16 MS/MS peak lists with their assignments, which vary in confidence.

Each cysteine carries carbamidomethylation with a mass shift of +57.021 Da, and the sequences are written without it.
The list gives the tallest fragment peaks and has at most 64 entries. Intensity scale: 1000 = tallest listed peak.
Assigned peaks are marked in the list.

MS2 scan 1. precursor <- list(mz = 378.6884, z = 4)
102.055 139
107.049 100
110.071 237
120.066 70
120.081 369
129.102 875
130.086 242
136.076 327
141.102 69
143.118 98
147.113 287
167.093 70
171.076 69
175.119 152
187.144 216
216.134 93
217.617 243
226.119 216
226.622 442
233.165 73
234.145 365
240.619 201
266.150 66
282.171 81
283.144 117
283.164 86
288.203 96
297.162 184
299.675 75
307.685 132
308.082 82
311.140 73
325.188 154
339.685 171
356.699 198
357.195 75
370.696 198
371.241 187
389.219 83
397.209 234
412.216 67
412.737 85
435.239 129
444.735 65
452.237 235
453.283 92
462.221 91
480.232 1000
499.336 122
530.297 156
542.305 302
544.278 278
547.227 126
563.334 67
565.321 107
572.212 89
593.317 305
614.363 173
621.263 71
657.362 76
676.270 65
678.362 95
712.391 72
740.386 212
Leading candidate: unidentified

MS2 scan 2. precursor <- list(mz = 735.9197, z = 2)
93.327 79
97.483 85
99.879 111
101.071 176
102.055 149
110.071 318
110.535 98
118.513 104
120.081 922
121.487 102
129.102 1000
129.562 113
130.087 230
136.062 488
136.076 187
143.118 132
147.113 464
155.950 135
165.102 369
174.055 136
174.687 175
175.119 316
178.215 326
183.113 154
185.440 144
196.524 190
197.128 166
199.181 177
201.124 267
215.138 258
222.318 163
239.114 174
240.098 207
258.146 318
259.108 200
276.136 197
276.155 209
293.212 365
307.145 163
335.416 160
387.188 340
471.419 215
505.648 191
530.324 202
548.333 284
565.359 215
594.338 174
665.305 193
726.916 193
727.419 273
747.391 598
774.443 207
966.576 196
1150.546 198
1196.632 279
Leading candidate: no confident match

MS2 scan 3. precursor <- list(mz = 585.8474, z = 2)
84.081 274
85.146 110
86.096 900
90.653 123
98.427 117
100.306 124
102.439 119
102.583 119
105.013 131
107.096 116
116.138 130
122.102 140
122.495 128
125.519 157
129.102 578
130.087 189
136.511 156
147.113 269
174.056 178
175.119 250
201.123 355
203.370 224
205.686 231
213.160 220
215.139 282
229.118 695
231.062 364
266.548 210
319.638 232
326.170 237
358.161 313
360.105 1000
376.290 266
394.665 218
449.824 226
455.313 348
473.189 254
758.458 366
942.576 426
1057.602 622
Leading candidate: unknown

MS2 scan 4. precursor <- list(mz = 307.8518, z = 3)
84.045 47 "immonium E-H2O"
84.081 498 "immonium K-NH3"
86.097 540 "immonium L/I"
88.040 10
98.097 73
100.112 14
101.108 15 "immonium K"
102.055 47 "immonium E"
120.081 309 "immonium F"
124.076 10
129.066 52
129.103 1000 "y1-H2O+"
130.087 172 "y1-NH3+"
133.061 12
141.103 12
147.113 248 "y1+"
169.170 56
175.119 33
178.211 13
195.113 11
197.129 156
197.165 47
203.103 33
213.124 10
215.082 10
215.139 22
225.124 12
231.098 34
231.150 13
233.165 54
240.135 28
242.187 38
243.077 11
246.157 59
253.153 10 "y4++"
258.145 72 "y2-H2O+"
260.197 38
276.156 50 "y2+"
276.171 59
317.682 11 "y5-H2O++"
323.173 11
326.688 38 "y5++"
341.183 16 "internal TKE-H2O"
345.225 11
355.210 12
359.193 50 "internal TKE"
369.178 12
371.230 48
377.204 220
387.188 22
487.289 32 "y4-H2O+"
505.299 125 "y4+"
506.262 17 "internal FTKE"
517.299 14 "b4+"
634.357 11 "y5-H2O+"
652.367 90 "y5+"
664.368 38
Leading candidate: (+42.01)-LIFTKEK as its M+1 isotope
Confidence: 0.90
PTMs: acetylation on the N-terminus
Elemental formula: C44H73N9O12
Bonds covered: 5 of 6
Residues whose order the peaks leave open: L1-I2

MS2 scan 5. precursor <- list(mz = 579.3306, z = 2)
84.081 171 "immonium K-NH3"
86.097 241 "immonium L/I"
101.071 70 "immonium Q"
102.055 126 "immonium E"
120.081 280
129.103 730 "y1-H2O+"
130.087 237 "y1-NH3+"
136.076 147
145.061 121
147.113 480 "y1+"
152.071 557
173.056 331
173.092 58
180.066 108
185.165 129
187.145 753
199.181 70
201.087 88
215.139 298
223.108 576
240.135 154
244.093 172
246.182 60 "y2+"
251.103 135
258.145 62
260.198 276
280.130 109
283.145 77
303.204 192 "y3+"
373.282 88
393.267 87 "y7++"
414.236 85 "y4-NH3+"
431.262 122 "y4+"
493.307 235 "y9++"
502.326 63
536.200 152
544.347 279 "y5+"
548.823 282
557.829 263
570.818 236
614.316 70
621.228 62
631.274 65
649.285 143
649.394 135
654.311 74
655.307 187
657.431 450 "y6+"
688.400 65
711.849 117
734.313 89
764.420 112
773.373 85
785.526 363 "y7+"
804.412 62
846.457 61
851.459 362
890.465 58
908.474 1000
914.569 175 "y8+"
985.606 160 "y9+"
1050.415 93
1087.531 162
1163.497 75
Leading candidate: (+42.01)-EAEKLLQGVK as its M+1 isotope
Confidence: 0.90
PTMs: acetylation on the N-terminus
Elemental formula: C51H89N13O17
Bonds covered: 9 of 9
Residues whose order the peaks leave open: none

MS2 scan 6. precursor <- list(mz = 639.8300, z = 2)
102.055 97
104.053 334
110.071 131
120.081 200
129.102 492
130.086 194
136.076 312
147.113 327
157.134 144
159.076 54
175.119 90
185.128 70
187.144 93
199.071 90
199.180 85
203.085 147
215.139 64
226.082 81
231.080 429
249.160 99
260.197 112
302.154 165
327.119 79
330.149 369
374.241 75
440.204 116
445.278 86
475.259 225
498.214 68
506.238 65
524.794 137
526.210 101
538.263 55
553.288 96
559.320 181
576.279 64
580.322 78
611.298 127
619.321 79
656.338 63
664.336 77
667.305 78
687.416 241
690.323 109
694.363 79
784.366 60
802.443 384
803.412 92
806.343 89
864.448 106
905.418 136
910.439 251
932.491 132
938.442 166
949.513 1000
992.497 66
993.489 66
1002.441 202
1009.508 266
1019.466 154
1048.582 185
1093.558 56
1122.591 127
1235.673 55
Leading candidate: none found

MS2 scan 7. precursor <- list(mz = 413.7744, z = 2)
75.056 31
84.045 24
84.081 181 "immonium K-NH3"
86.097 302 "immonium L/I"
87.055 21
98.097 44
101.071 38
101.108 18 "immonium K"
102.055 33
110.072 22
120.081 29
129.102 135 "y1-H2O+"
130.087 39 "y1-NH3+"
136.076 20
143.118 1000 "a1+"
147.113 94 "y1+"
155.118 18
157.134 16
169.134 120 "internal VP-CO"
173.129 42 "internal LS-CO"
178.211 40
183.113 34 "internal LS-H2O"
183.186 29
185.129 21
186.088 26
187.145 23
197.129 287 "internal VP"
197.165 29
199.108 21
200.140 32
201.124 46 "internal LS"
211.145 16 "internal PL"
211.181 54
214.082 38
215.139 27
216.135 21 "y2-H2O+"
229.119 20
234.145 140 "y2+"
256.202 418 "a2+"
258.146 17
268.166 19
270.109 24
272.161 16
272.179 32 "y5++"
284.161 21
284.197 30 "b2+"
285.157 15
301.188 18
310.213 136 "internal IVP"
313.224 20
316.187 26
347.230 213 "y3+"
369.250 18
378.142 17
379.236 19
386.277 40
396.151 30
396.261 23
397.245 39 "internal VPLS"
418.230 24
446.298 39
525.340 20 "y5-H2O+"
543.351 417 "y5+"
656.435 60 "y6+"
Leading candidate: (+42.01)-KIVPLSK
Confidence: 0.85
Could also be: (+42.01)-KIPVLSK 0.15
Two adjacent residues could be the other way round.
PTMs: acetylation on the N-terminus
Elemental formula: C39H71N9O10
Bonds covered: 5 of 6
Residues whose order the peaks leave open: V3-P4

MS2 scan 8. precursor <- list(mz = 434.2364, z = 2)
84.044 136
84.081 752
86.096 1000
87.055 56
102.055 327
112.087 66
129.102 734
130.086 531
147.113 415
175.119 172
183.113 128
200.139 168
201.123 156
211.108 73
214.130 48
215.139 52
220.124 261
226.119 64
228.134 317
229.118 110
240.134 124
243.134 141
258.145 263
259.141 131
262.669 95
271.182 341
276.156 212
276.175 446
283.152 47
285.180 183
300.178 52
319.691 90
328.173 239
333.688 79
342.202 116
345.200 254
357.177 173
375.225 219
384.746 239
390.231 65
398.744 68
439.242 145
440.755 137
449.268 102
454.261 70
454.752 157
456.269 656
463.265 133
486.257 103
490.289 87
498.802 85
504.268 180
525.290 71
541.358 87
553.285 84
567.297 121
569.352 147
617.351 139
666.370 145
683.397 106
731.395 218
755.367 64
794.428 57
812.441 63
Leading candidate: no reliable match

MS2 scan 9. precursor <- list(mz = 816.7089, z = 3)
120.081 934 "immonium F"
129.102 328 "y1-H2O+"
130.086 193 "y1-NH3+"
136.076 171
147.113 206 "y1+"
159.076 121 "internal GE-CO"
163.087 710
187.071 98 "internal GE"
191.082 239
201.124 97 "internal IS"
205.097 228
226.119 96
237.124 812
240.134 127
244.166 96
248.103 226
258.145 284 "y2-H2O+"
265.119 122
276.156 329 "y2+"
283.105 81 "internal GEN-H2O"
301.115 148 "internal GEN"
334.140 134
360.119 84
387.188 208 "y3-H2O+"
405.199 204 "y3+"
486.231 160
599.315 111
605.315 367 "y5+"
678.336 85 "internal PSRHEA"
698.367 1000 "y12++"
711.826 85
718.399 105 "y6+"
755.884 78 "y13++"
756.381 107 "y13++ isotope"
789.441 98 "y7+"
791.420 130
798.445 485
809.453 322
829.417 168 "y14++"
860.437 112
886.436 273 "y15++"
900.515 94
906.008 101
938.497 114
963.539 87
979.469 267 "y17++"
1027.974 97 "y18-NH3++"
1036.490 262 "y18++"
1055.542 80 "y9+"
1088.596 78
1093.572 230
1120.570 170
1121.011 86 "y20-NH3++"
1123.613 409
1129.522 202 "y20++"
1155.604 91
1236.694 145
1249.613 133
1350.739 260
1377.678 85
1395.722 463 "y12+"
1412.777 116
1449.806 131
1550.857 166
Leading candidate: (+42.01)-FGENGENFDPSRHEAISIEEK as its M+1 isotope
Confidence: 0.99
PTMs: acetylation on the N-terminus
Elemental formula: C105H155N29O39
Bonds covered: 14 of 20
Residues whose order the peaks leave open: G2-E3, G5-E6, P10-R12, H13-E14, S17-I18

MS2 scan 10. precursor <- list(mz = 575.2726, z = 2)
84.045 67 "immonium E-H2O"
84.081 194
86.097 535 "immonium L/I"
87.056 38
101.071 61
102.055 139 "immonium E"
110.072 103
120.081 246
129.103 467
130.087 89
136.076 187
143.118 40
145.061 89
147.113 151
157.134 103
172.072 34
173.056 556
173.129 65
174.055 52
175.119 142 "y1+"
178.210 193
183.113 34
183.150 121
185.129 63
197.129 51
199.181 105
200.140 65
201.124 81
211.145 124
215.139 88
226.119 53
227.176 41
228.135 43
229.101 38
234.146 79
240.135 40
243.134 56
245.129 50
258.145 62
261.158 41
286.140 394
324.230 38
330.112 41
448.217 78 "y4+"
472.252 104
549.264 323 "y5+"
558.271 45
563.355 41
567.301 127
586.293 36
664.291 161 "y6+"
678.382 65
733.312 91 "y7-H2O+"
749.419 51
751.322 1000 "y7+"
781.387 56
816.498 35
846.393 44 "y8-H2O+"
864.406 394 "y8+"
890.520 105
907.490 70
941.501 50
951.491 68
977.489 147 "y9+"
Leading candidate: (+42.01)-ELISDTGSER as its M+1 isotope
Confidence: 0.90
PTMs: acetylation on the N-terminus
Elemental formula: C46H77N13O21
Bonds covered: 7 of 9
Residues whose order the peaks leave open: G7-E9

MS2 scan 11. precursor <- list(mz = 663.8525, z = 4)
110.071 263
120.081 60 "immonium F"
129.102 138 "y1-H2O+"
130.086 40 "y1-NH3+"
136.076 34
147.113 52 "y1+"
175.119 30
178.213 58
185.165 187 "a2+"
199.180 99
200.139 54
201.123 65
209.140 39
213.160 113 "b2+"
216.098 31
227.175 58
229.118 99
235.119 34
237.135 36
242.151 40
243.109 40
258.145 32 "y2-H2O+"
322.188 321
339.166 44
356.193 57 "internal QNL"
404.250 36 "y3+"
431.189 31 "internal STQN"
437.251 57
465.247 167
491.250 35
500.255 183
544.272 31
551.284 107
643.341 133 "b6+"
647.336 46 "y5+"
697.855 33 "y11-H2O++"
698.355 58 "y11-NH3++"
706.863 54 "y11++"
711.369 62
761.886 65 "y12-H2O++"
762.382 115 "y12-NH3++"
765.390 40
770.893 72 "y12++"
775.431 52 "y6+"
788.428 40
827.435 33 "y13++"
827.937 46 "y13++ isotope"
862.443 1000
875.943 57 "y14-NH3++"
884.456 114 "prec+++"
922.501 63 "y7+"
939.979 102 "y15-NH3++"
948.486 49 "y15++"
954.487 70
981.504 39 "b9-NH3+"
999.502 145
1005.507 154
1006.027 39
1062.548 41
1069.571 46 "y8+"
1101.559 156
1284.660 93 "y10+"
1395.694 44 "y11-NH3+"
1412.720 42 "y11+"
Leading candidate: IVSTQNLQNLQQSQFFKNEKEK as its M+1 isotope
Confidence: 0.70
Could also be: IVSTQN(+0.98)LQNLQQSQFFKNEKEK 0.10

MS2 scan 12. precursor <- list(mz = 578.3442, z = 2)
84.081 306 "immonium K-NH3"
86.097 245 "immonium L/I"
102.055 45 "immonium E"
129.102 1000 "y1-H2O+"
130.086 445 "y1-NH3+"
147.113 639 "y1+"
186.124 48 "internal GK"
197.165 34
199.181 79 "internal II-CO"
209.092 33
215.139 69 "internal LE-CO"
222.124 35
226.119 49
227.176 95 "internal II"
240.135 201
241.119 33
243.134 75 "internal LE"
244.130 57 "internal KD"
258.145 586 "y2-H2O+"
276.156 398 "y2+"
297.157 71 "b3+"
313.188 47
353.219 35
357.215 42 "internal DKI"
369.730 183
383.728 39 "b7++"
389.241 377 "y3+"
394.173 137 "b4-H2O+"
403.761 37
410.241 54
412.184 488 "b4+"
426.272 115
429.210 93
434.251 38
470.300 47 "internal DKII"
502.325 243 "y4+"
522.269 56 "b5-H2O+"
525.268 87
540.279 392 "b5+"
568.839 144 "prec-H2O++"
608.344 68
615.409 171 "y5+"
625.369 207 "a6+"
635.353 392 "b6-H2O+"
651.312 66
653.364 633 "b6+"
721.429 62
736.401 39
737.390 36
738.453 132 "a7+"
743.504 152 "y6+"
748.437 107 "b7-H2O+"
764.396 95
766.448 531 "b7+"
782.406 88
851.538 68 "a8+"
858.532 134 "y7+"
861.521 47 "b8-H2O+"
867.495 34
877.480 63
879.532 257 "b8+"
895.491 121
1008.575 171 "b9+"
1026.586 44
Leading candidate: (-18.01)-EGKDKIILEK as its M+1 isotope
Confidence: 0.98
PTMs: cyclisation to pyroglutamate on the N-terminus
Elemental formula: C52H91N13O16
Bonds covered: 7 of 9
Residues whose order the peaks leave open: E1-K3

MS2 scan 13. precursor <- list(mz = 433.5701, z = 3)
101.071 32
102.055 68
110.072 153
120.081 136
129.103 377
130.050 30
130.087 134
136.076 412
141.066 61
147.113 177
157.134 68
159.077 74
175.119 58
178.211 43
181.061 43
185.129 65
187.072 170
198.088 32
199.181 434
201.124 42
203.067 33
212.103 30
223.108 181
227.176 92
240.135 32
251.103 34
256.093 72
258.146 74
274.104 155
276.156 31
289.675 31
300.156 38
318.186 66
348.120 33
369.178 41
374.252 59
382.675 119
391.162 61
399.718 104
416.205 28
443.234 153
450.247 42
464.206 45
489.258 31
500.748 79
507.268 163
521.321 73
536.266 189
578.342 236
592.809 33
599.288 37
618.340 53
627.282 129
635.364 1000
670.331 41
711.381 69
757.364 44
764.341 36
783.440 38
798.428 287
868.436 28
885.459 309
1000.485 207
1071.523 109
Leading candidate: not identified

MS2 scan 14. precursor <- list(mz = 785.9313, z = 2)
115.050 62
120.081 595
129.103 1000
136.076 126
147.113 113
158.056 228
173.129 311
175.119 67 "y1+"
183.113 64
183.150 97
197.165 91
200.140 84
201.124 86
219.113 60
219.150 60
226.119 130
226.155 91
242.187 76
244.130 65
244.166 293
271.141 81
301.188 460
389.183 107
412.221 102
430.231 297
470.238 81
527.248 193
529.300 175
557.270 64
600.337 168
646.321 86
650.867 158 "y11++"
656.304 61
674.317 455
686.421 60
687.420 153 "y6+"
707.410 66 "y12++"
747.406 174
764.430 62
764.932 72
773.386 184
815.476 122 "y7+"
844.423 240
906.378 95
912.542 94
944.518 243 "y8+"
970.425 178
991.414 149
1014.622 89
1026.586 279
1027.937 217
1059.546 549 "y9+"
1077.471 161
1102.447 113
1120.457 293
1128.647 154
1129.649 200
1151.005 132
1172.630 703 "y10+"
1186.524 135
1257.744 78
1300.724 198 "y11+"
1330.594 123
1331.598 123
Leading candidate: (+42.01)-NIKLDEQTLANIR as its M+1 isotope
Confidence: 0.70
Could also be: (+42.01)-N(+0.98)IKLDEQTLANIR 0.20
The 1 Da shift has two readings: isotope or deamidation.

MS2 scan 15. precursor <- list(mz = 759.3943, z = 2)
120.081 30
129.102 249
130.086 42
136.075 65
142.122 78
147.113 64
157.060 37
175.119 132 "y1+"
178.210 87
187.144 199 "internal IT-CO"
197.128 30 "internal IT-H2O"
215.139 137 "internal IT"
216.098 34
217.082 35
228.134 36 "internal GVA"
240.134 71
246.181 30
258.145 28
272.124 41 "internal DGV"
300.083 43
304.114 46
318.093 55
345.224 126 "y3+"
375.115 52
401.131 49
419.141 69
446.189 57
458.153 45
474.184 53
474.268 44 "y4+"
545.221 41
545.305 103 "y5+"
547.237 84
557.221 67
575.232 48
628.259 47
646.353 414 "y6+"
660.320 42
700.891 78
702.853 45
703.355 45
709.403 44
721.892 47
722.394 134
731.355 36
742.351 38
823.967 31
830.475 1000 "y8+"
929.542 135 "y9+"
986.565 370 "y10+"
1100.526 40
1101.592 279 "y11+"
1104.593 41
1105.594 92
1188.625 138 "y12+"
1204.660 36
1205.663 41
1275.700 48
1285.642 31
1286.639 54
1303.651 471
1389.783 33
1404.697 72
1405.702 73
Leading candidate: (+42.01)-VWSDGVAITAEGIR as its M+2 isotope
Confidence: 0.99
PTMs: acetylation on the N-terminus
Elemental formula: C67H106N18O22
Bonds covered: 10 of 13
Residues whose order the peaks leave open: V1-W2, A7-I8, G12-I13

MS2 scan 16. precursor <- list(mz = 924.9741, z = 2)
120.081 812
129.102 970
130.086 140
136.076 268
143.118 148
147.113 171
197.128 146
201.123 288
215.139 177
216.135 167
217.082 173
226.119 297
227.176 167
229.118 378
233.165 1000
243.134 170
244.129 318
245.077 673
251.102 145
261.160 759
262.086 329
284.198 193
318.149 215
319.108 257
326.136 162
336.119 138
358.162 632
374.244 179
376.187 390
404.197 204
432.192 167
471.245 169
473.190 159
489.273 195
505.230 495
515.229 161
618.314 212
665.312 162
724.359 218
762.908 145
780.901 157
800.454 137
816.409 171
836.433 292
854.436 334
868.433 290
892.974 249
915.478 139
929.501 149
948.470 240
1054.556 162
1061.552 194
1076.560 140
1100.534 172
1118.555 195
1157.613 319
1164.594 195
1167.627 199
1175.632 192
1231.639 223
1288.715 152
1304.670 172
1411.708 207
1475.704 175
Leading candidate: no peptide assigned

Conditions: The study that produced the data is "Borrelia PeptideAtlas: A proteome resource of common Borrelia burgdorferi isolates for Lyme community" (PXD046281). The sample analysed here came from Borreliella burgdorferi. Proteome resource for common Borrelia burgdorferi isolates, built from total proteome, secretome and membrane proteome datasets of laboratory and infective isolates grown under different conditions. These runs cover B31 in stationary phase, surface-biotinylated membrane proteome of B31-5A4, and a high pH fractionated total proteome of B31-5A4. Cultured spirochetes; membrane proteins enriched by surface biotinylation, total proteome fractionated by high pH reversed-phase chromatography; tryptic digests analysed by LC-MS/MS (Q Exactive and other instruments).